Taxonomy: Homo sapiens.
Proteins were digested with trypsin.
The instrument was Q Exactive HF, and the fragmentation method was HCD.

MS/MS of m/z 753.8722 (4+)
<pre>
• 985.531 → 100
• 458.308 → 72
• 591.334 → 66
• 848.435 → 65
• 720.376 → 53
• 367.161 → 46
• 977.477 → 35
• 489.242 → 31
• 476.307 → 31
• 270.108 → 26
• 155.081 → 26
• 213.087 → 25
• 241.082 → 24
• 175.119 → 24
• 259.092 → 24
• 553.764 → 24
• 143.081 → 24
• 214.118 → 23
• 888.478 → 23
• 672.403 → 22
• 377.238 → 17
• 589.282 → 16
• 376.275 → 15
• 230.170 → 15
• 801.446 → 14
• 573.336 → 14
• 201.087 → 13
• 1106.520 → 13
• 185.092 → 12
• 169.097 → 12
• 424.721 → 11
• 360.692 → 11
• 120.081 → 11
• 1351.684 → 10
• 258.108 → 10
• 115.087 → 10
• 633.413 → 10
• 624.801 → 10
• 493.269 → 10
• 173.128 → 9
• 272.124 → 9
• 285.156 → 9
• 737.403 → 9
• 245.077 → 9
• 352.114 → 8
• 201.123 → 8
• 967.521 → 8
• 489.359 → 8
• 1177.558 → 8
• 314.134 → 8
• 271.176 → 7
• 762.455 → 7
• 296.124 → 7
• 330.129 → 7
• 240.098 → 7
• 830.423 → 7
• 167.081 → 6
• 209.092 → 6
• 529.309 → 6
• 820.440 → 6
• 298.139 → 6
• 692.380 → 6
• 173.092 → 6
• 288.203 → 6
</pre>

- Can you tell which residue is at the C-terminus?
  R, that is, arginine.

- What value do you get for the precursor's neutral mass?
  Multiplying (m/z − 1.00728) by 4 gives a neutral mass of 3011.460 Da.

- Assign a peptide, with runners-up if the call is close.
  (+229.16)-FVDEQEEAAAAAAEPGPDPSEVDGLLR - 99%

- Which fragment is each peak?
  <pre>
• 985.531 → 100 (y9)
• 458.308 → 72 (y4)
• 591.334 → 66 (b3)
• 848.435 → 65 (b5)
• 720.376 → 53 (b4)
• 367.161 → 46 (int(PGPD))
• 977.477 → 35 (b6)
• 489.242 → 31 (?)
• 476.307 → 31 (b2)
• 270.108 → 26 (int(GPD))
• 155.081 → 26 (int(PG))
• 213.087 → 25 (int(PD))
• 241.082 → 24 (int(EE-H2O))
• 175.119 → 24 (y1)
• 259.092 → 24 (int(EE))
• 553.764 → 24 (?)
• 143.081 → 24 (int(AA))
• 214.118 → 23 (int(AAA))
• 888.478 → 23 (y8)
• 672.403 → 22 (y6)
• 377.238 → 17 (b1)
• 589.282 → 16 (?)
• 376.275 → 15 (?)
• 230.170 → 15 (tag ion)
• 801.446 → 14 (y7)
• 573.336 → 14 (y5)
• 201.087 → 13 (int(EA))
• 1106.520 → 13 (b7)
• 185.092 → 12 (int(PS))
• 169.097 → 12 (?)
• 424.721 → 11 (?)
• 360.692 → 11 (?)
• 120.081 → 11 (imm. F)
• 1351.684 → 10 (y13)
• 258.108 → 10 (int(EQ))
• 115.087 → 10 (int(AA-CO))
• 633.413 → 10 (?)
• 624.801 → 10 (?)
• 493.269 → 10 (y9^2)
• 173.128 → 9 (?)
• 272.124 → 9 (int(EAA))
• 285.156 → 9 (int(AAAA))
• 737.403 → 9 (?)
• 245.077 → 9 (int(DE))
• 352.114 → 8 (?)
• 201.123 → 8 (?)
• 967.521 → 8 (y9-H2O)
• 489.359 → 8 (?)
• 1177.558 → 8 (b8)
• 314.134 → 8 (int(PSE))
• 271.176 → 7 (y2-NH3)
• 762.455 → 7 (?)
• 296.124 → 7 (int(PSE-H2O))
• 330.129 → 7 (int(EEA))
• 240.098 → 7 (int(EQ-H2O))
• 830.423 → 7 (b5-H2O)
• 167.081 → 6 (int(PS-H2O))
• 209.092 → 6 (?)
• 529.309 → 6 (?)
• 820.440 → 6 (a5)
• 298.139 → 6 (int(AEP))
• 692.380 → 6 (a4)
• 173.092 → 6 (int(EA-CO))
• 288.203 → 6 (y2)
</pre>